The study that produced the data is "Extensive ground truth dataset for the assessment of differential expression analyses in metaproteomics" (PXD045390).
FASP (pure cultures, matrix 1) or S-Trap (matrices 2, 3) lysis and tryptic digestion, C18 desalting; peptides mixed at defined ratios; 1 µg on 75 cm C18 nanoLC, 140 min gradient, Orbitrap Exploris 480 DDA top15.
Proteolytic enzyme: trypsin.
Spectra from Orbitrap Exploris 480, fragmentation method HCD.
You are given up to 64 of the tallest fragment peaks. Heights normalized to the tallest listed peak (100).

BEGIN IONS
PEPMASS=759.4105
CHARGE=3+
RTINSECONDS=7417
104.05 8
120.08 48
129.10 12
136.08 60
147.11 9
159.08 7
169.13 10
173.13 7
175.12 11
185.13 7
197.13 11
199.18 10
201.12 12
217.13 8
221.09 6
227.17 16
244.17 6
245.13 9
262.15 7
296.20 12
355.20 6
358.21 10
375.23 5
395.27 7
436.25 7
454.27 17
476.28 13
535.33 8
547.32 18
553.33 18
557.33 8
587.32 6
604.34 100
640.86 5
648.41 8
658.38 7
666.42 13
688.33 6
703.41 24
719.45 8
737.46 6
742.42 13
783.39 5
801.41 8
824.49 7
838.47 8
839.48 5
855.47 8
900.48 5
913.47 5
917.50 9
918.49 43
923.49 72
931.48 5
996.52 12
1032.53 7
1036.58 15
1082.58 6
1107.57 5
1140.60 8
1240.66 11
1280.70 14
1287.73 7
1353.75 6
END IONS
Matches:
1) GTPVVVLASGDPFLYGVGATLSR	near certain
Modified residues: none
Molecular formula: C104H166N26O31
Calculated mass: 2275.2212 Da
Explained intensity: 74%
Bonds covered: 17 of 22
Assigned peaks:
- 120.08: imm. F
- 136.08: imm. Y
- 159.08: b2
- 169.13: int(PV-CO)
- 173.13: int(LS-CO)
- 175.12: y1
- 185.13: int(LA)
- 197.13: int(PV)
- 201.12: int(LS)
- 221.09: int(YG)
- 245.13: y2-NH3
- 262.15: y2
- 296.20: int(PVV)
- 355.20: b4
- 358.21: y3-NH3
- 375.23: y3
- 395.27: int(PVVV)
- 436.25: b5-H2O
- 454.27: b5
- 476.28: y4
- 535.33: b6-H2O
- 547.32: y5
- 553.33: b6
- 587.32: y6-NH3
- 604.34: y6
- 640.86: y12++
- 648.41: b7-H2O
- 666.42: b7
- 703.41: y7
- 719.45: b8-H2O
- 737.46: b8
- 742.42: y8-H2O
- 824.49: b9
- 923.49: y9
- 996.52: b11
- 1036.58: y10
- 1240.66: b13
- 1280.70: y12
- 1353.75: b14
Probably co-isolated: LLMPLESEINFAPYTPAELK (3+, m/z 759.40): y1 147.11, b2 227.17, y5 557.33, y6 658.38, b8 913.47, y8 918.49, b10 1140.60